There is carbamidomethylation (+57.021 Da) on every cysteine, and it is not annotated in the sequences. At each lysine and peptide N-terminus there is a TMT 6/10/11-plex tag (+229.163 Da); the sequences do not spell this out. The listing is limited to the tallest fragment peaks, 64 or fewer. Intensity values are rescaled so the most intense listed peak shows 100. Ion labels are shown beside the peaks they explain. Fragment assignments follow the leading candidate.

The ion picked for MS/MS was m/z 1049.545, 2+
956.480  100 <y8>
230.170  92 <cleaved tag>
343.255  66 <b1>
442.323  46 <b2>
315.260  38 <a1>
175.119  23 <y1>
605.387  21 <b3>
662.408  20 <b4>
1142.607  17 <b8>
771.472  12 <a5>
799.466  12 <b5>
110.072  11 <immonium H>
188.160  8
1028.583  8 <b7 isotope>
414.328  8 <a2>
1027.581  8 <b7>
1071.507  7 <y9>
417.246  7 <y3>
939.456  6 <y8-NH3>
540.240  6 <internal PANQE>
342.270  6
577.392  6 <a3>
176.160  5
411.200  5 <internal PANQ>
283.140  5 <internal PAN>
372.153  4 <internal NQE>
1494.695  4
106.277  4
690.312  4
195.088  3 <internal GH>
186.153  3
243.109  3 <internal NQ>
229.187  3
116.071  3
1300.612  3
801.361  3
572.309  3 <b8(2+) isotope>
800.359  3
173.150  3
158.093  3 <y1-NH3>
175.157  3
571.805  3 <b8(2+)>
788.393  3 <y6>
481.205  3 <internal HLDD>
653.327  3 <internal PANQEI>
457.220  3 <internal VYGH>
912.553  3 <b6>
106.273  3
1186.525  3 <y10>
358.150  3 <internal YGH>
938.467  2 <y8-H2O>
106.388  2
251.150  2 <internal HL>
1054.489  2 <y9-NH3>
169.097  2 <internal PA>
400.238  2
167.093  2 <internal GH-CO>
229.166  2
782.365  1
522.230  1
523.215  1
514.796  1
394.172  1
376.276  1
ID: IVYGHLDDPANQEIER
Conf.: 99%
Modified residues: only the fixed ones; Share of listed intensity explained: 89%; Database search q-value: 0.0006; Protein match: Aconitate hydratase, mitochondrial (Aco2, Q99KI0); Protein's organism: Mus musculus; Precursor neutral mass: 2097.075 Da

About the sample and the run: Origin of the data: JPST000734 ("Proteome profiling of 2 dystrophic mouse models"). The sample under study is from Mus musculus. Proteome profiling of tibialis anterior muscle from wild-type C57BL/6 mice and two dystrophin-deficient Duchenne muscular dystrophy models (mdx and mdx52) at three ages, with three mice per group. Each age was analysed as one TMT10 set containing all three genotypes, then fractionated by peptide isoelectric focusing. Digestion enzyme: trypsin. Instrument used: Q Exactive. Fragmentation used: HCD.